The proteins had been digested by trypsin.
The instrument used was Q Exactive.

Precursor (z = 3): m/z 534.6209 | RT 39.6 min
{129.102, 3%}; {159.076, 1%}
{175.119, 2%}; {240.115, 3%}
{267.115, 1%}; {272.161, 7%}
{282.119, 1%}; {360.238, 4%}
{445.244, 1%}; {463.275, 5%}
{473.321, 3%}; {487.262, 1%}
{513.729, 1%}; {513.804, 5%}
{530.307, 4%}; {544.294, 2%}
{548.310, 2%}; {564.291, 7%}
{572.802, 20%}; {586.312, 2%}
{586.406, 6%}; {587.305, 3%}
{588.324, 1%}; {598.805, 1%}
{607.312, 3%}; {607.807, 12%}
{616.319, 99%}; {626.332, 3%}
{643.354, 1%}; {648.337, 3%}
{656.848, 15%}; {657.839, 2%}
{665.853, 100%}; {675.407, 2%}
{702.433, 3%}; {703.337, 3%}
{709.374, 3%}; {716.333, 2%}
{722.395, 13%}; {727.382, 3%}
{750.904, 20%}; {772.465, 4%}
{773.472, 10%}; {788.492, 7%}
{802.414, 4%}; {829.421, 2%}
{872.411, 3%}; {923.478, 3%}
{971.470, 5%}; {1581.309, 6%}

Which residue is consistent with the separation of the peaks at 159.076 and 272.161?
That is a gap of 113.085, so it matches leucine or isoleucine (L/I) (residue mass 113.084).

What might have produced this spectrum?
* TGIVSGFGRTHEKGR, 99%

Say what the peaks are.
[(159.076, "b2"), (175.119, "y1"), (272.161, "b3"), (360.238, "y3"), (544.294, "y9^2"), (564.291, "y10-NH3^2"), (572.802, "y10^2"), (607.312, "y11-H2O^2"), (607.807, "y11-NH3^2"), (616.319, "y11^2"), (626.332, "y5"), (656.848, "y12-H2O^2"), (665.853, "y12^2"), (709.374, "y6-H2O"), (722.395, "y13^2"), (727.382, "y6"), (750.904, "y14^2"), (923.478, "y8-NH3")]

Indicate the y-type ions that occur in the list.
y1, y3, y5, y6, y9, y10, y11, y12, y13 and y14.

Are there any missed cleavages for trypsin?
The number of missed sites is 2: after R9 and K13.

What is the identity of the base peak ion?
You are looking at y12^2 at m/z 665.853, which corresponds to the last 12 residues (VSGFGRTHEKGR), charge 2+.

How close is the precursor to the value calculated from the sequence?
The calculated m/z comes out at 534.6217, for an error of -1.6 ppm.